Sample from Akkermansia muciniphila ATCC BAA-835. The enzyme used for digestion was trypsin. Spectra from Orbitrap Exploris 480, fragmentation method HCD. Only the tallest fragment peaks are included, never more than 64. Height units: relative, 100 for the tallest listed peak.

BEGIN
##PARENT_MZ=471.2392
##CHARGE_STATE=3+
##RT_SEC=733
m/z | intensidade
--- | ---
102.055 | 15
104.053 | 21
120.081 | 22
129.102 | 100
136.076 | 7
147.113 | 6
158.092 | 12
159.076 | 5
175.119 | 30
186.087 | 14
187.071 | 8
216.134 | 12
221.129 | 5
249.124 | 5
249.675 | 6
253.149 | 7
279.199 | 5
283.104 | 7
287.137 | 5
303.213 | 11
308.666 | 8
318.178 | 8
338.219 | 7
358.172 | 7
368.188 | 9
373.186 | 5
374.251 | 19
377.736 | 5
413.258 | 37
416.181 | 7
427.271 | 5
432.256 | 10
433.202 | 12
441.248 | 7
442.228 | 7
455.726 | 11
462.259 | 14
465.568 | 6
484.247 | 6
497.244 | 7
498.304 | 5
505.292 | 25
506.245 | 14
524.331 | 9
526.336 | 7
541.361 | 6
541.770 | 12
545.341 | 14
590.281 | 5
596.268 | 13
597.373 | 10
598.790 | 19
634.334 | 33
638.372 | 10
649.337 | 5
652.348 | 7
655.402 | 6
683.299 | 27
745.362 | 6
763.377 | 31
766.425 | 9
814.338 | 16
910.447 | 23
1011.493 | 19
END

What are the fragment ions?
* 634.334 = y5
* 763.377 = y6
* 175.119 = y1
* 505.292 = y4
* 910.447 = y7
* 120.081 = imm. F
* 104.053 = imm. M
* 598.790 = y10^2+
* 374.251 = y3
* 1011.493 = y8
* 102.055 = imm. E
* 186.087 = internal NA
* 216.134 = b2
* 158.092 = y1-17
* 541.770 = y9^2+
* 303.213 = y2
* 455.726 = y7^2+
* 308.666 = y5-18^2+
* 442.228 = y11^3+
* 497.244 = y8-18^2+
* 253.149 = y4^2+
* 745.362 = y6-18
* 484.247 = b5-18
* 465.568 = precursor-17^3+
* 590.281 = y10-17^2+
* 649.337 = b6
* 221.129 = internal TF-28
* 287.137 = internal NAT
* 249.124 = internal TF
* 373.186 = y6-18^2+

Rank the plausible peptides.
SKNATFEEMAKR
Certainty: 0.99
Apparently also in the isolation window: IKGQVAMSYDNGK, 3+, precursor 470.91. Ions: y1 147.113, y3 318.178, y4 433.202, b5 526.336, y5 596.268, b6 597.373, y6 683.299, y7 814.338